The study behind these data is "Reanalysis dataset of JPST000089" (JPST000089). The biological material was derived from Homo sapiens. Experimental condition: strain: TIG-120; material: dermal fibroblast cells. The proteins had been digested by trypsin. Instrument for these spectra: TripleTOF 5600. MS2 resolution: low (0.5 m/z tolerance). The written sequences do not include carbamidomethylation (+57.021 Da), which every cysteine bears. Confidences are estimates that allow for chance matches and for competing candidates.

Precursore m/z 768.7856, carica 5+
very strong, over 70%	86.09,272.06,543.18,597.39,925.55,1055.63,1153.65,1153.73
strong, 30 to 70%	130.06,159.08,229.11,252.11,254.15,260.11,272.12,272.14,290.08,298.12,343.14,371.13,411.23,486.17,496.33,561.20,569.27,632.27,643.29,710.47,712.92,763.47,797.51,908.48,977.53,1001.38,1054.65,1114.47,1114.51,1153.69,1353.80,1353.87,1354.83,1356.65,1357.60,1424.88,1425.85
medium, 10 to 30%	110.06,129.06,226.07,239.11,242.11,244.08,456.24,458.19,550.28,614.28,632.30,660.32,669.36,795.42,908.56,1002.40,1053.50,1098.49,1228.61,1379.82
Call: ECVDGVLGGEDYNHNNINQWTASIVEQSLTHLVK (prob. 0.90)
Mods: only the fixed ones
Theoretical neutral mass: 3838.8221 Da
Cleavages seen: 15 of 33
Source protein: Dynein light chain Tctex-type 3 (DYNLT3, P51808)
Protein positions: 24-57
Organism: Homo sapiens
Fragment assignments: 86.09 -> Imm-L/I, 110.06 -> Imm-H, 129.06 -> y(1)-H2O+, 159.08 -> Imm-W, 272.06 -> b(2)-H2O+, 290.08 -> b(2)+, 371.13 -> b(3)-H2O+, 486.17 -> b(4)-H2O+, 496.33 -> y(4)+, 543.18 -> b(5)-H2O+, 561.20 -> b(5)+, 597.39 -> y(5)+, 632.30 -> a(6)+, 660.32 -> b(6)+, 710.47 -> y(6)+, 712.92 -> y(13)++, 763.47 -> y(14)++, 797.51 -> y(7)+, 908.56 -> y(8)-NH3+, 925.55 -> y(8)+, 977.53 -> y(17)++, 1001.38 -> b(18)++, 1054.65 -> y(9)+, 1153.73 -> y(10)+, 1353.87 -> y(12)+, 1424.88 -> y(13)+, 1425.85 -> y(13)+ M+1